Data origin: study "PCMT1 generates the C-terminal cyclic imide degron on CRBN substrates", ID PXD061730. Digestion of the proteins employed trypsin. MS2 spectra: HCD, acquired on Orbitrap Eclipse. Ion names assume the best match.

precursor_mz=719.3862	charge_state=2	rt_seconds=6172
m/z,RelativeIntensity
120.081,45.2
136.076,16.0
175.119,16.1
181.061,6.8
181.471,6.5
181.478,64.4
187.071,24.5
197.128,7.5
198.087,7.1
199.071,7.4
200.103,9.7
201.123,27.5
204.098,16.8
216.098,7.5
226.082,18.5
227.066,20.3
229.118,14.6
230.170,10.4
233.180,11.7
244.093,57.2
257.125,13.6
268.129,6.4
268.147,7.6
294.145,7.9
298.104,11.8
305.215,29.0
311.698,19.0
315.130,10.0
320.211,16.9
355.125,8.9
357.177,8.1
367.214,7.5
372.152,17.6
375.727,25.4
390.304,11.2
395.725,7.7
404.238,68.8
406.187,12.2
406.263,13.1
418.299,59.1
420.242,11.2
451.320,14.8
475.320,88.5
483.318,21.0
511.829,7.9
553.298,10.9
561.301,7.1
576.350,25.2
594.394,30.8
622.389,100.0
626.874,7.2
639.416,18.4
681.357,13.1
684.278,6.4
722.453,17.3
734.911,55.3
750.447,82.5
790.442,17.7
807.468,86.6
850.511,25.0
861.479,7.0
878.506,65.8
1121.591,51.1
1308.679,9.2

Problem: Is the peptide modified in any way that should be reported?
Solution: Yes, the peptide is modified: a TMTpro tag on the N-terminus.

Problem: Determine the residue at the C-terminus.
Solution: That is asparagine (N).

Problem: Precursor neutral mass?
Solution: In daltons, 1436.758, from (m/z − 1.00728) × 2.

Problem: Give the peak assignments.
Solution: y(2) +AN = 204.098; b(1) +(tmtpro)-L = 418.299; b(2) +G = 475.320; b(3) +F = 622.389; b(4) +Q = 750.447; b(5) +G = 807.468; b(6) +A = 878.506; b(8) +QD = 1121.591; y(2)-NH3 = 187.071; b(5)-NH3 = 790.442; b(6)-NH3 = 861.479; a(1) = 390.304; a(3) = 594.394; a(4) = 722.453; a(6) = 850.511; int. AQ = 200.103; int. DL-CO = 201.123; int. QD-CO = 216.098; int. DL = 229.118; int. QD = 244.093; int. QGA = 257.125; int. AQD = 315.130; int. QDL = 357.177; int. GAQD = 372.152; F immonium = 120.081; tag ion = 305.215

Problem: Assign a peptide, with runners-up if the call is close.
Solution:
1. (tmtpro)-LGFQGAQDLAN - 99%

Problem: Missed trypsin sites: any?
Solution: Zero missed sites.

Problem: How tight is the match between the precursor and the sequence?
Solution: Calc. m/z 719.3865, error -0.4 ppm.